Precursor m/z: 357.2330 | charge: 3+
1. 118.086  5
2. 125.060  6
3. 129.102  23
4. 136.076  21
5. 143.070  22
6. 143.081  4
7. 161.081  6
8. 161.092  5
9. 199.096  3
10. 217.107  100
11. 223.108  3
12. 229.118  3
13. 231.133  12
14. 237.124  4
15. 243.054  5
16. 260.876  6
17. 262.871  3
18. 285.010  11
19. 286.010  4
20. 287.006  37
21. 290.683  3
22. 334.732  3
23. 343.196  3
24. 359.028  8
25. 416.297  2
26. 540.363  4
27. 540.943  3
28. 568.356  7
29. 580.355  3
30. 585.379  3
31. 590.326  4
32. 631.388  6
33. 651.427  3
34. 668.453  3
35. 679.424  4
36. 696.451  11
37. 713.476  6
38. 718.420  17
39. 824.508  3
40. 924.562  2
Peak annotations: nothing assigned
Possible identities: unidentified
Observed mass: 1068.677 Da

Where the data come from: Sampled organism(s): Homo sapiens. Conditions of this sample: material: lung tumor tissue; clinical group: non-small cell lung carcinoma; extract: MHC class I immunoprecipitation (W6/32), eluted peptides. The peptides were measured without protease digestion. Mass spectrometer: orbitrap.